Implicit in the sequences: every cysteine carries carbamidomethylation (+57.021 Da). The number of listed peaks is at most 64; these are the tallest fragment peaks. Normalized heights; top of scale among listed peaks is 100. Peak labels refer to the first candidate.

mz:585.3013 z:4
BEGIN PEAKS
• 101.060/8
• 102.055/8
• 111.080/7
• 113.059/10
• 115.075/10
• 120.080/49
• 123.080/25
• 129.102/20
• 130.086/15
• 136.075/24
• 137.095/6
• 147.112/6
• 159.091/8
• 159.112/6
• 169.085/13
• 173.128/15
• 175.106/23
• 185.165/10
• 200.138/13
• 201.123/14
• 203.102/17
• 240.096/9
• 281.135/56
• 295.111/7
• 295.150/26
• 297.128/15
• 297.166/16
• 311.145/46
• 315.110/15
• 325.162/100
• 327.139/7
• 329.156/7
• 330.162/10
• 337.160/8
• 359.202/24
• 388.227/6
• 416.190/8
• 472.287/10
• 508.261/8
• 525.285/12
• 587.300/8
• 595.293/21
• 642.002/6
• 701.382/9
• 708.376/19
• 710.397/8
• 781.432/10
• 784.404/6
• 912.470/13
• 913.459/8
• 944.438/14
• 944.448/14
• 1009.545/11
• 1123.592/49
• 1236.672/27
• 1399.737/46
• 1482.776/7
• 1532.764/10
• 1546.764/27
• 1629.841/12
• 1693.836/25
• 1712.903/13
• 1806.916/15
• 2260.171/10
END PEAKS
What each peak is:
388.227	y4
525.285	y5 +H
710.397	y7 +GK
781.432	y8 +A
1009.545	y10 +EV
1123.592	y11 +N
1236.672	y12 +L
1399.737	y13 +Y
1546.764	y14 +M[Oxidation]
1693.836	y15 +F
1806.916	y16 +L
203.102	b2 +TT
508.261	y5-17
1482.776	y14-64
1629.841	y15-64
175.106	a2
330.162	int SLE
102.055	imm(E)
120.080	imm(F)
136.075	imm(Y)
Suggested sequence: TTSLELFM[Oxidation]YLNEVAGKHGVGR 99%
Modifications: oxidation on M8 | Elemental formula: C103H164N28O32S | Theoretical neutral mass: 2337.1787 Da | Precursor error: -1.1 ppm | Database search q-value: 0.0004 | Protein's organism: Mus musculus | Measured neutral mass: 2337.176 Da | Residues whose order the peaks leave open: S3-E5, E12-V13, G15-K16, G18-R21

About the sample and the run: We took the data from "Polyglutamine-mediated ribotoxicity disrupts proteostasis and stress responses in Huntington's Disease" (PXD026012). Species listed for the study: Homo sapiens and Mus musculus. Sample conditions: method: HCD, Orbitrap MS/MS peak list (MaxQuant). Enzyme: trypsin. Fragment m/z values are singly charged equivalents where a charge could be assigned, and as recorded otherwise.